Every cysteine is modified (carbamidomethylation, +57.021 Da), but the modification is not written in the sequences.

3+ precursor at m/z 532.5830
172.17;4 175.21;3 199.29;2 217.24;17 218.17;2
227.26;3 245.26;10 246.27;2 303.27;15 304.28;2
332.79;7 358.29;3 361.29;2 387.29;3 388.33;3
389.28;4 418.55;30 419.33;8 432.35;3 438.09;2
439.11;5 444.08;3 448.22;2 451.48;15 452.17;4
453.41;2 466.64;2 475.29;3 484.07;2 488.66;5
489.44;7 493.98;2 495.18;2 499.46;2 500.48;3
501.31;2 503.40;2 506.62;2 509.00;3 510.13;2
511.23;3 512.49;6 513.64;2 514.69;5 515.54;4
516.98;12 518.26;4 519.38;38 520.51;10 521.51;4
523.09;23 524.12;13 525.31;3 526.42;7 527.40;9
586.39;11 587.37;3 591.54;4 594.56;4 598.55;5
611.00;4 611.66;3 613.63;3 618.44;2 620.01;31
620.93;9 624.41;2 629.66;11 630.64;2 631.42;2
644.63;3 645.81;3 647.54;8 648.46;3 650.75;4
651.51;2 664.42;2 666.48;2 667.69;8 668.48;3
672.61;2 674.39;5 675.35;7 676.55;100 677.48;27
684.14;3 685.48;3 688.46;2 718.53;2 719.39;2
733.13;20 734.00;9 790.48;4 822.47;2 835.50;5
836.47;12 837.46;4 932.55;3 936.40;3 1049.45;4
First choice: ASSGDASSLSIEETNK
Assignment confidence: low
Lower-ranked matches: none
Precursor neutral mass: 1594.727 Da
Labelled peaks: 620.01 y5+, 647.54 y12++, 303.27 b4+, 418.55 b5+ +D, 245.26 b6++ +A, 620.93 y5+ 13C

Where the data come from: Sample source (organism): Rattus norvegicus. Experimental condition: material: neonatal rat cardiomyocytes, membrane protein fraction. Enzyme used for proteolysis: trypsin. The data come from Orbitrap Fusion Lumos. Low-resolution MS/MS; allow 0.5 m/z on fragment masses.